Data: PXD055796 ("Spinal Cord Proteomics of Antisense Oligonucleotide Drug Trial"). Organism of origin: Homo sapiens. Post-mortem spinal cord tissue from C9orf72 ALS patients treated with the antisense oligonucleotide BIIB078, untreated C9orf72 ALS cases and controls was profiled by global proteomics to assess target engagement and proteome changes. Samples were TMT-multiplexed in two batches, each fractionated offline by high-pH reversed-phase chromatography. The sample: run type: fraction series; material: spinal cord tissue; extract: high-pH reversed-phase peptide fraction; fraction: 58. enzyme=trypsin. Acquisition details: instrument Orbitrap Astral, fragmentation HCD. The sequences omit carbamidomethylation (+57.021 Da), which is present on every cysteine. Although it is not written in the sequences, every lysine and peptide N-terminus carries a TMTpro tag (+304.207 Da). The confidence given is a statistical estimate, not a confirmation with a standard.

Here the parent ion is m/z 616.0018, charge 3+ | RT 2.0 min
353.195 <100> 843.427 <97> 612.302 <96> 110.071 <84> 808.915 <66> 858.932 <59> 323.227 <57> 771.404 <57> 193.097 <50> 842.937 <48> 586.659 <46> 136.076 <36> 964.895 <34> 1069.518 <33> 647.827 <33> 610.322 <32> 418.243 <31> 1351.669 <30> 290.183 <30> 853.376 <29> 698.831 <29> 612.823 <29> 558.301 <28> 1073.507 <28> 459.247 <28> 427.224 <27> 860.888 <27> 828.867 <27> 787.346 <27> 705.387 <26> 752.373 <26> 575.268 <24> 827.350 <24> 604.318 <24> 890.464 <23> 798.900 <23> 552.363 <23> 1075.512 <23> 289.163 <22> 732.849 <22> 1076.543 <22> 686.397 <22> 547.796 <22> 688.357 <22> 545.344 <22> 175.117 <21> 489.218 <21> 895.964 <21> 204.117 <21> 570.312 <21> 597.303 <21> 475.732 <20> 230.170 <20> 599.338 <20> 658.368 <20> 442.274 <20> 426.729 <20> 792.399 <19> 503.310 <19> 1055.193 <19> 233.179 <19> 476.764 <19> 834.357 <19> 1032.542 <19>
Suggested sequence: REDFGAQDATK
Reliability: 0.90
Elemental formula: C67[13C]14H130N18[15N]4O26 | Monoisotopic mass: 1844.9878 Da | Precursor mass error: -2.3 ppm | Bonds covered: 4 of 10 | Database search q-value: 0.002 | Protein match: GPI ethanolamine phosphate transferase 1 (PIGN, O95427) | Residues: 163-173
What each peak is: b3++ (353.195), b4++ (426.729), y2 (552.363), prec-NH3+++ (610.322), b8++ (612.302), b9++ (647.827), b3-NH3 (688.357), b3 (705.387)